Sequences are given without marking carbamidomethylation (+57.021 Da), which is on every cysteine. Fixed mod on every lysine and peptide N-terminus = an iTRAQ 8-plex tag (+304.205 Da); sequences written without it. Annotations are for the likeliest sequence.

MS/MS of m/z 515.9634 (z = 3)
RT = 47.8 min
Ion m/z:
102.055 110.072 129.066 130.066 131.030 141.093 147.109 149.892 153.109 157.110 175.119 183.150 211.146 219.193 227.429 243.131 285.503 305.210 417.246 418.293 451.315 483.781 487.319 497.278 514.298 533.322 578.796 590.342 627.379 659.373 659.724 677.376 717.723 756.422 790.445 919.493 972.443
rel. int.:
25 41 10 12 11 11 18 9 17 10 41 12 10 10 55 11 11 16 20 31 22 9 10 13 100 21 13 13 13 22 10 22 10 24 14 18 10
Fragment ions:
y4 514.298
y1 175.119
b1 418.293
immonium E 102.055
y6 756.422
b4-H2O 659.373
b4 677.376
b2 533.322
y3 417.246
b6 919.493
tag ion 305.210
y5 627.379
b3 590.342
y4-NH3 497.278
int IP-CO 183.150
int LE 243.131
y1-H2O 157.110
int IP 211.146
Rank 1: IDGSLEIPLER, probability 99%
Precursor mass error: -2.1 ppm
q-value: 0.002
Observed mass: 1544.868 Da
Order not fixed by the main ion series: L9-E10

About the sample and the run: The sample was obtained from Capra hircus. Recorded for this sample: strain: Anhui white goat; material: ovary; itraq mix: prepubertal and pubertal ovaries. The digestion used trypsin. The measurements were made on Q Exactive HF.